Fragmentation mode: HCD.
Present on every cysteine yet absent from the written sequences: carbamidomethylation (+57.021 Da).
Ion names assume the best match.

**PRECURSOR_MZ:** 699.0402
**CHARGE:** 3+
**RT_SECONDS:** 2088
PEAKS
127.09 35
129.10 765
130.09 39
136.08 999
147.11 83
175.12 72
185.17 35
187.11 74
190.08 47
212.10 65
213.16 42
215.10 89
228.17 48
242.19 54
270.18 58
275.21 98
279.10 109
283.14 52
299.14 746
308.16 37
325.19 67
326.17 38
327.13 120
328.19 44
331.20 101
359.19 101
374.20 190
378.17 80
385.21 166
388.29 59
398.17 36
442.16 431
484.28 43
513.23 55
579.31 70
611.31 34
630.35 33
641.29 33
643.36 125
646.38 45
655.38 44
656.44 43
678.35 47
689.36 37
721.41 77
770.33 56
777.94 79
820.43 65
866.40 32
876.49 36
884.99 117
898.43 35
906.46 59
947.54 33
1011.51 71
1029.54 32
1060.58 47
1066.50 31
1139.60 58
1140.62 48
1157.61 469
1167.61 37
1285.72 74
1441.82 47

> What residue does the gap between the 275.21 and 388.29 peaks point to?
Between the peaks lies a gap of 113.08, matching leucine or isoleucine (L/I), for which the residue mass is 113.08.

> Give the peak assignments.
{"129.10": "y1-H2O", "130.09": "y1-NH3", "136.08": "Y immonium", "147.11": "y1", "185.17": "internal-VL-CO", "187.11": "internal-DV-CO", "212.10": "internal-PN", "213.16": "internal-VL", "215.10": "internal-DV", "228.17": "internal-VK", "242.19": "internal-LK", "270.18": "internal-VLG", "275.21": "y2", "279.10": "internal-YD", "283.14": "internal-PNA", "299.14": "a2", "327.13": "b2", "328.19": "internal-DVL", "378.17": "internal-YDV", "385.21": "internal-DVLG", "388.29": "y3", "442.16": "b3", "579.31": "y10++", "643.36": "y11++", "646.38": "y5", "721.41": "y13++", "777.94": "y14++", "884.99": "y16++", "1139.60": "y10-H2O", "1157.61": "y10", "1285.72": "y11"}

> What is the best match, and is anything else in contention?
YYDVLGVKPNATQEELKK
Estimated confidence: 99%

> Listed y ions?
y1, y2, y3, y5, y10, y11, y13, y14 and y16.

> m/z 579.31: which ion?
The ion at m/z 579.31 is y10++, corresponding to the last 10 residues (PNATQEELKK), charge 2+.

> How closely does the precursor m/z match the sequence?
Calculated m/z 699.0405 implies an error of -0.5 ppm.

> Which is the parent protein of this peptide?
DnaJ homolog subfamily A member 1 (DNAJA1, P31689), residues 7 to 24.